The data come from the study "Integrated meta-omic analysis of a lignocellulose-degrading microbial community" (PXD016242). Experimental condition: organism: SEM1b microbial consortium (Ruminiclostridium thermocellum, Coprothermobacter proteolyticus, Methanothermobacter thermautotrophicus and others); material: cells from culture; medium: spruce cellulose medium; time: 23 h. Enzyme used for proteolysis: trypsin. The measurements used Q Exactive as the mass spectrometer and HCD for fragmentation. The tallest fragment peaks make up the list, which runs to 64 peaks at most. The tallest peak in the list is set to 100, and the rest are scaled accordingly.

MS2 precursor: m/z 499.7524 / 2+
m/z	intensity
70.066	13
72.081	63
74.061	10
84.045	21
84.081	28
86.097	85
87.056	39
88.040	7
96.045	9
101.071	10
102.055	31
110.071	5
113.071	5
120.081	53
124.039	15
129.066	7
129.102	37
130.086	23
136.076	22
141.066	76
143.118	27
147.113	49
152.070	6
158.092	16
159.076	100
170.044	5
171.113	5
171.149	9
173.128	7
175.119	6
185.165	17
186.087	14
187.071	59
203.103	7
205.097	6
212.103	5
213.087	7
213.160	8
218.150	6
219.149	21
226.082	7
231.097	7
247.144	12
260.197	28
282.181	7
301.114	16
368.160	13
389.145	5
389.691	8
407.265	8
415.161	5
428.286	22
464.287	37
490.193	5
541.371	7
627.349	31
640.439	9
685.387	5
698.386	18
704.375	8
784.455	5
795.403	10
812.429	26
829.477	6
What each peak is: 84.045 (immonium E-H2O), 84.081 (immonium K-NH3), 86.097 (immonium L/I), 87.056 (immonium N), 102.055 (immonium E), 120.081 (immonium F), 129.102 (y1-H2O), 130.086 (y1-NH3), 136.076 (immonium Y), 147.113 (y1), 158.092 (internal NA-CO), 159.076 (a2), 186.087 (internal NA), 187.071 (b2), 205.097 (internal GF), 260.197 (y2), 301.114 (b3), 368.160 (internal YGF), 407.265 (y3), 464.287 (y4), 627.349 (y5), 698.386 (y6), 795.403 (y7-NH3), 812.429 (y7)
Proposed peptide: GENAYGFLK
Probability correct: 0.99
Calculated mass: 997.4869 Da | Error: +3.4 ppm | Intensity explained: 62% | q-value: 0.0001